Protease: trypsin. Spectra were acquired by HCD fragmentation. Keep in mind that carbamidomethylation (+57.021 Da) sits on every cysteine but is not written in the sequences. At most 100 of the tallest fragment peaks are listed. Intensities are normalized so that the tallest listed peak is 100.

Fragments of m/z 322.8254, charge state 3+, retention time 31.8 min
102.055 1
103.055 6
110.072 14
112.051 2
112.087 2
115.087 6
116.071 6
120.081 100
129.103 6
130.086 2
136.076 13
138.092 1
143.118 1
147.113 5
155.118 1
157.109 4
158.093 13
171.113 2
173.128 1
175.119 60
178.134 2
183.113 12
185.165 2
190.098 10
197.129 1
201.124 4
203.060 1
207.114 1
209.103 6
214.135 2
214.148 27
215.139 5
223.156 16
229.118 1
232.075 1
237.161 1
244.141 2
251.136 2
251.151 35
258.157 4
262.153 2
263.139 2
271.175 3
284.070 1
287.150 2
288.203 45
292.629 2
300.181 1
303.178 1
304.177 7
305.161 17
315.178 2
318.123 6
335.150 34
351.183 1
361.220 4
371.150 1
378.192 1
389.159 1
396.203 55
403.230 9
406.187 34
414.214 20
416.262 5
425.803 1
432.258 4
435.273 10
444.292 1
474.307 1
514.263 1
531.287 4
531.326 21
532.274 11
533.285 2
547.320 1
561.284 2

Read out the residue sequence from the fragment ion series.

Converting the precursor at m/z 322.8254 (3+) to neutral mass gives 965.454 Da.

y series read C-terminus first; origin at water plus a proton (19.018):
y1 175.119: +156.101 = R
y2 335.150: +160.031 = C(+57.02)
y3 406.187: +71.037 = A
Subtract the last y ion from the whole peptide (MH+): 560.27 = a gap, not read here

b series from the N-terminal end, starting value H+ (1.007):
b2 251.151: +250.144 = a gap that may be H + L/I (this step gives no order)
b3 414.214: +163.063 = Y
b4 561.284: +147.070 = F
End of the b ladder to MH+ - H2O: 387.17 = a gap, not read here

Putting the steps together: [250.144 Da]YFACR. This is not a full sequence.

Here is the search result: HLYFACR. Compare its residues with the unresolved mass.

250.144 Da is HL, whose residues add up to 250.143.
Its calculated mass is 965.454 Da, and the precursor gives 965.454.

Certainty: 95%
Matched peaks:
y(1)	175.119
y(2)	335.150
y(3)	406.187
b(2)	251.151
b(3)	414.214
b(4)	561.284
y(1)-H2O	157.109
y(1)-NH3	158.093
y(2)-NH3	318.123
y(3)-NH3	389.159
b(3)-H2O	396.203
a(2)	223.156
a(4)	533.285
int(AC)	232.075
imm H	110.072
imm R-NH3	112.087
imm F	120.081
imm Y	136.076